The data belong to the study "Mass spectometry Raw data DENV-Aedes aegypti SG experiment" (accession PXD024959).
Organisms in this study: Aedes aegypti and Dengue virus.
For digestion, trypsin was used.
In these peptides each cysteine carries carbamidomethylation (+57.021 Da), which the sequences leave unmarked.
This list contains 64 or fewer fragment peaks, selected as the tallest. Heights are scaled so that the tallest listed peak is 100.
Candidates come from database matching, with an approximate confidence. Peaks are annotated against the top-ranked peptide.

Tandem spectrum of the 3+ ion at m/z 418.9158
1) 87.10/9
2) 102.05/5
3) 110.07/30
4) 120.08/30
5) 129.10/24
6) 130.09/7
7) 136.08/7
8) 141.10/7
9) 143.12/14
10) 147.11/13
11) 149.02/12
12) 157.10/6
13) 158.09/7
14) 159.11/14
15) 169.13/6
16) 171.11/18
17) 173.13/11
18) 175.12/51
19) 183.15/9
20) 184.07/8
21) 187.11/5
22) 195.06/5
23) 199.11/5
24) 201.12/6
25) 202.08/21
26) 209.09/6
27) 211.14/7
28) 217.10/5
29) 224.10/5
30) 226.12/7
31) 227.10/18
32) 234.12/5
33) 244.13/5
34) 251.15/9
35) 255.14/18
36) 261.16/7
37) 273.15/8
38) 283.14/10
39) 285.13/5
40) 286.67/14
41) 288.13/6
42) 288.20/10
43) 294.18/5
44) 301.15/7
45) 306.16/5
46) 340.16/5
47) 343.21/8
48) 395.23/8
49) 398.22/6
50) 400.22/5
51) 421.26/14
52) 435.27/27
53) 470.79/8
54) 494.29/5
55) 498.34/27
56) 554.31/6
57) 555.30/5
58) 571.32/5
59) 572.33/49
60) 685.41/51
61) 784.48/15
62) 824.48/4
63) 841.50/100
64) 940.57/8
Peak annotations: y1 +R = 175.12; y2 +I = 288.20; y3 +F = 435.27; y4 +H = 572.33; y4++ = 286.67; y5 +L = 685.41; y5++ = 343.21; y6 +V = 784.48; y7 +G = 841.50; y7++ = 421.26; y8 +V = 940.57; y8++ = 470.79; y11++ +GGS = 571.32; b2 +LG = 171.11; y1-NH3 = 158.09; y4-NH3 = 555.30; y7-NH3 = 824.48; a2 = 143.12; VG-CO internal = 129.10; VG internal = 157.10; SV-CO internal = 159.11; GGS-H2O internal = 184.07; SV internal = 187.11; GGS internal = 202.08; GSV-H2O internal = 226.12; GSV internal = 244.13; LH internal = 251.15; FI internal = 261.16; HF internal = 285.13; GGSV internal = 301.15; LHF internal = 398.22; imm. H = 110.07; imm. F = 120.08
Sequence: LGGSVGVLHFIR
Reliability: 99%
Mods: none
Calculated mass: 1253.7244 Da
Precursor error: +0.9 ppm
Intensity explained: 70%
Observed mass: 1253.726 Da
Stretches of unproven order: G3-S4